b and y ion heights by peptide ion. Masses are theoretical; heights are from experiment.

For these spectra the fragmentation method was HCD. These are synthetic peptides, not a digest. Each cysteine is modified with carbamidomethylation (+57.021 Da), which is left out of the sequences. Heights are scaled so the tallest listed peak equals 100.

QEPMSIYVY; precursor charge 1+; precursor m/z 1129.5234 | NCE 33
182.081 4 y1
258.108 100 b2
281.150 15 y2
355.161 55 b3
486.202 19 b4
573.234 30 b5
686.318 24 b6
849.381 15 b7
872.422 12 y7
948.450 4 b8

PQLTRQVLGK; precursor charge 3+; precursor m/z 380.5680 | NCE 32
147.113 57 y1
159.113 7 y3++
204.134 100 y2
226.119 49 b2
298.679 6 b5++
317.218 32 y3
339.203 7 b3
362.709 58 b6++
401.251 10 y7++
412.243 16 b7++
416.287 5 y4
440.250 4 b4
457.793 32 y8++
521.822 22 y9++
544.345 2 y5
596.352 7 b5
700.446 6 y6
724.410 14 b6
801.494 23 y7
823.478 16 b7

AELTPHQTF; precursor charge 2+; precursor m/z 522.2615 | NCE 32
166.086 23 y1
201.087 100 b2
267.134 7 y2
314.171 11 b3
315.156 1 y5++
365.680 1 y6++
395.193 11 y3
415.219 6 b4
532.251 43 y4
629.304 93 y5
649.330 1 b6
730.352 22 y6
777.389 1 b7
843.436 22 y7
972.479 2 y8

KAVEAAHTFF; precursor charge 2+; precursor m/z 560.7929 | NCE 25
166.086 20 y1
200.139 16 b2
299.208 13 b3
313.155 47 y2
354.195 20 b7++
404.719 100 b8++
414.202 7 y3
428.250 7 b4
478.253 87 b9++
499.287 11 b5
551.261 14 y4
570.325 10 b6
622.298 8 y5
693.336 12 y6
707.383 45 b7
808.431 50 b8
822.378 21 y7
921.446 50 y8
955.500 8 b9
992.484 55 y9

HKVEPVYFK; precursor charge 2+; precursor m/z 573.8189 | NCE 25
147.113 18 y1
266.161 64 b2
294.181 27 y2
345.700 1 b6++
365.230 13 b3
427.232 8 b7++
457.245 15 y3
494.272 13 b4
500.766 10 b8++
505.289 44 y8++
556.313 2 y4
591.325 1 b5
653.366 26 y5
690.393 9 b6
782.408 17 y6
853.457 22 b7
881.477 100 y7
1000.525 14 b8
1009.572 23 y8

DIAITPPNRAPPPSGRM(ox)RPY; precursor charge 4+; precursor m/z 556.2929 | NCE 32
182.081 15 y1
229.118 28 b2
279.134 2 y2
300.155 16 b3
413.239 1 b4
435.235 1 y3
514.287 1 b5
537.944 2 y14+++
570.295 21 y15+++
603.977 41 y16+++
611.340 5 b6
622.814 1 y11++
641.672 31 y17+++
665.351 100 y18+++
854.939 1 y15++
905.462 1 y16++

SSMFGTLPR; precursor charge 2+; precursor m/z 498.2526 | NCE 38
175.071 13 b2
175.119 13 y1
272.172 20 y2
306.112 2 b3
345.700 1 y6++
385.256 8 y3
486.303 13 y4
543.325 100 y5
690.393 91 y6
821.434 20 y7
908.466 2 y8

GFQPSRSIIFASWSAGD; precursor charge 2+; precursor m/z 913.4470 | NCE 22
191.066 20 y2
333.156 17 b3
349.135 74 y4
535.215 55 y5
567.309 18 b10++
622.247 82 y6
693.284 36 y7
739.383 29 b13++
747.373 33 y14++
760.374 16 b7
782.899 60 b14++
818.418 34 b15++
840.352 59 y8
846.928 69 b16++
873.458 38 b8
884.936 45 y16++
953.436 28 y9
986.542 100 b9
1133.610 43 b10
1204.647 98 b11
1291.679 53 b12
1477.759 39 b13
1493.738 23 y14

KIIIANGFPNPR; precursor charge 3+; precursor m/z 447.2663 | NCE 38
175.119 13 y1
242.137 7 y4++
242.186 2 b2
272.172 20 y2
355.270 5 b3
386.215 10 y3
468.354 8 b4
483.267 100 y4
539.392 9 b5
630.336 2 y5
687.357 3 y6
710.456 4 b7
801.400 1 y7

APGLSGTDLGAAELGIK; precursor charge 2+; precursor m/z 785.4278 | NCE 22
147.113 30 y1
169.097 19 b2
226.119 22 b3
260.197 16 y2
317.218 25 y3
339.203 67 b4
426.235 35 b5
430.302 28 y4
584.304 12 b7
630.382 12 y6
672.872 10 y14++
699.331 27 b8
701.383 32 y15++
749.909 95 y16++
758.441 30 y8
812.415 29 b9
871.525 28 y9
1087.599 22 y11
1144.621 52 y12
1231.653 100 y13
1401.758 17 y15

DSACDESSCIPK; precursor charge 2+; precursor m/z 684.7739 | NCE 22
147.113 3 y1
203.066 7 b2
244.166 100 y2
274.103 8 b3
357.250 8 y3
434.134 14 b4
517.280 7 y4
548.226 47 y9++
549.161 9 b5
583.744 53 y10++
604.312 15 y5
627.260 5 y11++
678.204 9 b6
691.344 30 y6
765.236 6 b7
820.387 20 y7
852.268 3 b8
935.414 56 y8
1012.298 5 b9
1095.445 38 y9
1125.382 39 b10
1166.482 9 y10
1222.435 2 b11

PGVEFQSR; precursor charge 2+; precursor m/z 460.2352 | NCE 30
155.081 41 b2
175.119 100 y1
254.150 16 b3
262.151 6 y2
383.193 18 b4
383.198 18 y6++
390.210 7 y3
537.278 25 y4
658.320 4 b6
666.321 40 y5
765.389 21 y6
822.410 65 y7

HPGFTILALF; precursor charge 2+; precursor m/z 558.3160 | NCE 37
166.086 100 y1
235.119 41 b2
279.170 19 y2
292.140 2 b3
383.716 1 b7++
419.235 2 b8++
439.209 4 b4
540.257 19 b5
653.341 58 b6
766.425 33 b7
837.462 29 b8
950.546 3 b9